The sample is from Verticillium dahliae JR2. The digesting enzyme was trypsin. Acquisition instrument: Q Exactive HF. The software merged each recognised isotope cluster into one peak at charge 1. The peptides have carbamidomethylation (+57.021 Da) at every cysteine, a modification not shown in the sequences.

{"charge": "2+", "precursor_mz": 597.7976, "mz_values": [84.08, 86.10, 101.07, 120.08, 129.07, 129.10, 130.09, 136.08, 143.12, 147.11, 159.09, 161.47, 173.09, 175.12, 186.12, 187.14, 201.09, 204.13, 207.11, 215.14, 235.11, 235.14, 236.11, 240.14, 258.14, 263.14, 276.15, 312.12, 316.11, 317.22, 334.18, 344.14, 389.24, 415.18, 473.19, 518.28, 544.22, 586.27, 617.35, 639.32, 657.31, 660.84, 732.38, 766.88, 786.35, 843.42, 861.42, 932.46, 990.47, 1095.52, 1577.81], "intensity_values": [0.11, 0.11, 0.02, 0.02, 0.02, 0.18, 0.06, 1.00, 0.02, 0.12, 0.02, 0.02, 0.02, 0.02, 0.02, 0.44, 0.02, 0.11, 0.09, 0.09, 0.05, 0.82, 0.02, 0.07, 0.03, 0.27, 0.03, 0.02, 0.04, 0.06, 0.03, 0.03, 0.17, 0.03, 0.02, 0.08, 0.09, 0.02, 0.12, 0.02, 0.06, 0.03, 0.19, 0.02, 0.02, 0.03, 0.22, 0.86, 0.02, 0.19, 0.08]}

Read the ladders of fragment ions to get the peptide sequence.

The neutral mass calculated from the precursor m/z 597.7976 and charge 2+ is 1193.581 Da.

y ladder from the C-terminus, baseline water + proton = 19.018:
y1 147.11: +128.09 = K
y2 276.15: +129.04 = E
y3 389.24: +113.09 = L/I
y4 518.28: +129.04 = E
y5 617.35: +99.07 = V
y6 732.38: +115.03 = D
y7 861.42: +129.04 = E
y8 932.46: +71.04 = A
y9 1095.52: +163.06 = Y
Gap from the last y ion to MH+: 99.07 = V

Reading the b ions from the N-terminus, with a proton (1.007) as the start:
b2 263.14: +262.13 = perhaps V + Y (order unknown)
b3 334.18: +71.04 = A

Match: VYAEDVELEK, calculated mass 1193.582 Da. These steps cannot tell L from I.

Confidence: confident, 99%
Fragment matches: 84.08 (imm(K-NH3)), 86.10 (imm(L/I)), 129.10 (y1-H2O), 130.09 (y1-NH3), 136.08 (imm(Y)), 147.11 (y1), 173.09 (internal AE-CO), 201.09 (internal AE), 207.11 (internal YA-CO), 235.11 (internal YA), 235.14 (a2), 258.14 (y2-H2O), 263.14 (b2), 276.15 (y2), 316.11 (internal AED), 334.18 (b3), 389.24 (y3), 415.18 (internal AEDV), 473.19 (internal EDVE), 518.28 (y4), 617.35 (y5), 732.38 (y6), 843.42 (y7-H2O), 861.42 (y7), 932.46 (y8), 1095.52 (y9)